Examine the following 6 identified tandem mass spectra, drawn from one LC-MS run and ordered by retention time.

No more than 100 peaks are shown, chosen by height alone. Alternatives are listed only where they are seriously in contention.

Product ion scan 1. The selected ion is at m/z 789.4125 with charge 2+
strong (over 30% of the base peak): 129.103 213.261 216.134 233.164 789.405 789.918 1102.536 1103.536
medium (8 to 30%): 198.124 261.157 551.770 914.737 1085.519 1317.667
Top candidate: FISKPDEDKKENK (good)
Modifications: none
Molecular formula: C69H112N18O24
Bonds covered: 3 of 12
Peak assignments: 129.10 -> y1-H2O; 233.16 -> a2; 261.16 -> b2; 551.77 -> y9²⁺; 1085.52 -> y9-NH3; 1102.54 -> y9; 1103.54 -> y9+i; 1317.67 -> b11

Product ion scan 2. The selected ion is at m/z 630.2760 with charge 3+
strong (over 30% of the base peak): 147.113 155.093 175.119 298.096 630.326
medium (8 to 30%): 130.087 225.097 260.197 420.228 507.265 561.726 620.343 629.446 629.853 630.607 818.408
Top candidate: HC[Carbamidomethyl]SHKDNQDM[Oxidation]LSC[Carbamidomethyl]LK (firm)
Modifications: carbamidomethylation on C2, oxidation on M10 and carbamidomethylation on C13
Molecular formula: C74H121N25O27S3
Bonds covered: 7 of 14
Peak assignments: 130.09 -> y1-NH3; 147.11 -> y1; 225.10 -> internal SH; 260.20 -> y2; 298.10 -> b2; 420.23 -> y3; 507.27 -> y4; 561.73 -> b9²⁺; 620.34 -> y5; 818.41 -> y7-CH4SO

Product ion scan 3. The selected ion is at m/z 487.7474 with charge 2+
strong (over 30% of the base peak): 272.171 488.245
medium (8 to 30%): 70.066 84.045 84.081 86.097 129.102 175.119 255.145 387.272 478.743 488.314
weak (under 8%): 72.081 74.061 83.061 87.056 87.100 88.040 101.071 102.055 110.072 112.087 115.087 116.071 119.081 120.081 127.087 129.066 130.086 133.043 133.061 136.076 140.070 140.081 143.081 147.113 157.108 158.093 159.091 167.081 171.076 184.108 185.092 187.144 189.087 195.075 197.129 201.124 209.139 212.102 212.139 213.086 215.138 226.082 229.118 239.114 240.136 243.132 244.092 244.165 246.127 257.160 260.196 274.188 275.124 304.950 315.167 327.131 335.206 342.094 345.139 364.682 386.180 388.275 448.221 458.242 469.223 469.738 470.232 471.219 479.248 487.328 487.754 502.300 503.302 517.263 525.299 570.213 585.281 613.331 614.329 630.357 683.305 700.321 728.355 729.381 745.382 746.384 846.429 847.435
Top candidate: QTDQDIVR (firm)
Modifications: none
Molecular formula: C39H67N13O16
Bonds covered: 7 of 7
Peak assignments: 72.08 -> Imm-V; 74.06 -> Imm-T; 84.05 -> Imm-Q-NH3; 86.10 -> Imm-L/I; 87.10 -> Imm-L/I+i; 88.04 -> Imm-D; 101.07 -> a1; 112.09 -> Imm-R-NH3; 157.11 -> y1-H2O; 158.09 -> y1-NH3; 175.12 -> y1; 212.10 -> b2-H2O; 213.09 -> b2-NH3; 257.16 -> y2-NH3; 274.19 -> y2; 327.13 -> b3-H2O; 345.14 -> b3; 364.68 -> y6-NH3²⁺; 387.27 -> y3; 388.28 -> y3+i; 478.74 -> prec-H2O²⁺; 479.25 -> prec-H2O²⁺+i; 502.30 -> y4; 503.30 -> y4+i; 570.21 -> b5-H2O; 613.33 -> y5-NH3; 614.33 -> y5-NH3+i; 630.36 -> y5; 683.31 -> b6-H2O; 728.36 -> y6-NH3; 745.38 -> y6; 746.38 -> y6+i; 846.43 -> y7; 847.44 -> y7+i

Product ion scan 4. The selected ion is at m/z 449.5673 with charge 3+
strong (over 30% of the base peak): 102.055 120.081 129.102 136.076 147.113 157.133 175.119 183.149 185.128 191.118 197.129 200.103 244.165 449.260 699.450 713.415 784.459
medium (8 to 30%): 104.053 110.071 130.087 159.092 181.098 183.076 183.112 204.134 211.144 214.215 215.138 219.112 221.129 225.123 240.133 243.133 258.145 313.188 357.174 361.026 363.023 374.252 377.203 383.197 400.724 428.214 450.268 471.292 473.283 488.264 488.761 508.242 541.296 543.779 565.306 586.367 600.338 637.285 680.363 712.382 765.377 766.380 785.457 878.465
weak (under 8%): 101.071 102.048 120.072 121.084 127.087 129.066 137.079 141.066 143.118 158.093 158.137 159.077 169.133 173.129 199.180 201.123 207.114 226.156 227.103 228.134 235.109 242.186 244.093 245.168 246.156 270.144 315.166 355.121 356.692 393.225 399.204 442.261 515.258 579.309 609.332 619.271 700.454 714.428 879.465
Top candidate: ELEPLKEMTEK (firm)
Modifications: none
Molecular formula: C58H99N13O21S
Bonds covered: 9 of 10
Peak assignments: 102.06 -> a1; 104.05 -> Imm-M; 129.10 -> y1-H2O; 130.09 -> y1-NH3; 147.11 -> y1; 215.14 -> a2; 225.12 -> b2-H2O; 243.13 -> b2; 258.15 -> y2-H2O; 377.20 -> y3; 383.20 -> y6²⁺; 488.26 -> y8²⁺; 488.76 -> y8²⁺+i; 508.24 -> y4; 543.78 -> y9-H2O²⁺; 609.33 -> y10²⁺; 619.27 -> y5-H2O; 637.29 -> y5; 765.38 -> y6; 766.38 -> y6+i; 878.47 -> y7; 879.47 -> y7+i

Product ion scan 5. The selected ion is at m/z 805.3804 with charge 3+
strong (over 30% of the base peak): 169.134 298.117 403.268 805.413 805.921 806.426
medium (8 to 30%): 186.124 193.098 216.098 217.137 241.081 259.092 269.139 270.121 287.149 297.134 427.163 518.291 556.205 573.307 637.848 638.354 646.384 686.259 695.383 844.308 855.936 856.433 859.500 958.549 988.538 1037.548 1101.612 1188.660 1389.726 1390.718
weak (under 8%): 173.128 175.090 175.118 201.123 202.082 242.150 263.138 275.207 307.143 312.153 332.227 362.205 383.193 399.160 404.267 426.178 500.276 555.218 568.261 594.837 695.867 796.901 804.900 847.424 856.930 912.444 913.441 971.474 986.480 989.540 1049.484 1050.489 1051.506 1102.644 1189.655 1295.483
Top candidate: QWEEMTGYSNSLENVKDAGKK (firm)
Modifications: none
Molecular formula: C103H160N28O37S
Bonds covered: 12 of 20
Peak assignments: 173.13 -> internal SL-CO; 186.12 -> internal GK; 201.12 -> internal SL; 202.08 -> internal SN; 241.08 -> internal EE-H2O; 259.09 -> internal EE; 275.21 -> y2; 287.15 -> a2; 297.13 -> b2-H2O; 298.12 -> b2-NH3; 332.23 -> y3; 403.27 -> y4; 404.27 -> y4+i; 426.18 -> b3-H2O; 427.16 -> b3-NH3; 500.28 -> y5-H2O; 518.29 -> y5; 555.22 -> b4-H2O; 556.21 -> b4-NH3; 594.84 -> y11²⁺; 646.38 -> y6; 686.26 -> b5-H2O; 695.38 -> y13²⁺; 796.90 -> y15-NH3²⁺; 847.42 -> y16-NH3²⁺; 855.94 -> y16²⁺; 856.43 -> y16²⁺+i; 856.93 -> y16²⁺+2i; 859.50 -> y8; 912.44 -> y17-H2O²⁺; 988.54 -> y9; 989.54 -> y9+i; 1050.49 -> y19²⁺; 1101.61 -> y10; 1188.66 -> y11; 1189.66 -> y11+i; 1295.48 -> b11-H2O; 1389.73 -> y13; 1390.72 -> y13+i

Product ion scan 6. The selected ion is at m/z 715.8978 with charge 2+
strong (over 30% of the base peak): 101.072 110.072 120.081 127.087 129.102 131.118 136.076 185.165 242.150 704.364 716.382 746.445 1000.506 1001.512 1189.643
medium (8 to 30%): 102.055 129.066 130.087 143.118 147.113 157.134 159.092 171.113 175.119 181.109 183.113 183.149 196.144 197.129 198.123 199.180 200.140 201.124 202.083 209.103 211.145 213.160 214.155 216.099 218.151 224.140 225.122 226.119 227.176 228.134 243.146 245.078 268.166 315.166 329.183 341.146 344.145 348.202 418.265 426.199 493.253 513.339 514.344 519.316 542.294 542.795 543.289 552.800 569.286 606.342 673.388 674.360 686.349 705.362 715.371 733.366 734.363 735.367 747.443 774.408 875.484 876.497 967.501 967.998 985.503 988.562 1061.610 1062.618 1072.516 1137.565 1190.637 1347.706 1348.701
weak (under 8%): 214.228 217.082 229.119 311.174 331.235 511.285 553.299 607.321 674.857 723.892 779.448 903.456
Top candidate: LQSNLEGGITSLAK (firm)
Modifications: none
Molecular formula: C61H107N17O22
Bonds covered: 10 of 13
Peak assignments: 101.07 -> Imm-Q; 102.06 -> Imm-E; 129.10 -> y1-H2O; 130.09 -> y1-NH3; 147.11 -> y1; 200.14 -> y2-H2O; 201.12 -> y2-NH3; 214.16 -> a2; 218.15 -> y2; 224.14 -> b2-H2O; 225.12 -> b2-NH3; 228.13 -> internal GGI; 242.15 -> b2; 311.17 -> b3-H2O; 315.17 -> internal SNL; 329.18 -> b3; 331.24 -> y3; 418.27 -> y4; 426.20 -> b4-NH3; 519.32 -> y5; 543.29 -> y11-NH3²⁺; 746.45 -> y8; 747.44 -> y8+i; 875.48 -> y9; 988.56 -> y10; 1189.64 -> y12; 1190.64 -> y12+i

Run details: The specimen is from Dreissena polymorpha. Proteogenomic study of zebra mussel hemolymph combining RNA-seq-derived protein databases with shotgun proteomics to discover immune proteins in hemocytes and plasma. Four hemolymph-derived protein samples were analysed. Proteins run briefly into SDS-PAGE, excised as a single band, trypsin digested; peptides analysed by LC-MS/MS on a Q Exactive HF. Peptides were produced with trypsin as the protease.